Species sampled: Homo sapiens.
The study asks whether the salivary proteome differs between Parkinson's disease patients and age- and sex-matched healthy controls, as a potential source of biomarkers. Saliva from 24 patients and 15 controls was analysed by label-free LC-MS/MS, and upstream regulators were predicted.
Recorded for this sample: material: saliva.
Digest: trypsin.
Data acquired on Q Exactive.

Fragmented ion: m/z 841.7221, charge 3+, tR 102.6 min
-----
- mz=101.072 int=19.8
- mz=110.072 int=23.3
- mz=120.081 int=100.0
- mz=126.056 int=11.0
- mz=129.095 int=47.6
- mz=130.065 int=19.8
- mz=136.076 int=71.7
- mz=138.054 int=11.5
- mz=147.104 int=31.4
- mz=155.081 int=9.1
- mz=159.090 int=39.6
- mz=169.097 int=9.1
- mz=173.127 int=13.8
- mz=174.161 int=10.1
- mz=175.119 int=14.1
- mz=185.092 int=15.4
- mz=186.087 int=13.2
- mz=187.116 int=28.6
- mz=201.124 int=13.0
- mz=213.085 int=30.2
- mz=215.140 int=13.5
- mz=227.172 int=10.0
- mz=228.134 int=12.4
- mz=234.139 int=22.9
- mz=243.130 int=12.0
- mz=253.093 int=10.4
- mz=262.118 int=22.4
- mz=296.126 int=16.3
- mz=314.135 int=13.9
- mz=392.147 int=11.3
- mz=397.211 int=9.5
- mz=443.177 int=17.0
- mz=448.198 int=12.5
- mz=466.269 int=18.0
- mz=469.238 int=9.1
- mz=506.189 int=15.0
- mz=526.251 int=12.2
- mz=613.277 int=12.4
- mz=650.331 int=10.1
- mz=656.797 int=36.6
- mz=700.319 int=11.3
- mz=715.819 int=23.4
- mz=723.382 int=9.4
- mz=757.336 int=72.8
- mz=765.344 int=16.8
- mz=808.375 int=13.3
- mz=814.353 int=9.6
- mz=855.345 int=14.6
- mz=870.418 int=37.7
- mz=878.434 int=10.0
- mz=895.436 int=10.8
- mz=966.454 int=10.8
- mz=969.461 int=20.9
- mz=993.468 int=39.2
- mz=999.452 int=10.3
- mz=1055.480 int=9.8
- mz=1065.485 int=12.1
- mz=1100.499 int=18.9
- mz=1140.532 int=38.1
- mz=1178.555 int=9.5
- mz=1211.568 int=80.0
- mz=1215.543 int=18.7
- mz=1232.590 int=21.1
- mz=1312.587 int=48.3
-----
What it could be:
1. GQIVDHDLDFAPDTELGSSEYSK (almost certain, 99%)
Precursor error: -0.2 ppm; Matched intensity: 60%; Bonds covered: 16 of 22; From protein: Lactoperoxidase (LPO, P22079); Species: Homo sapiens; Cleavage: one end was not made by the enzyme
Matched peaks:
120.081  imm. F
1211.568  b11
757.336  y7
136.076  imm. Y
1312.587  y12
993.468  b9
1140.532  b10
870.418  y8
656.797  y12^2+
213.085  internal-PD
110.072  imm. H
101.072  imm. Q
1100.499  y10
1215.543  y11
443.177  internal-PDTE
765.344  b7
296.126  internal-PDT-H2O
185.092  internal-PD-CO
314.135  internal-PDT
186.087  b2
613.277  y5
526.251  y4
700.319  y6
253.093  internal-DH
999.452  y9
650.331  b6
878.434  b8
1055.480  b20-NH3^2+
814.353  y15-H2O^2+
397.211  y3
169.097  internal-AP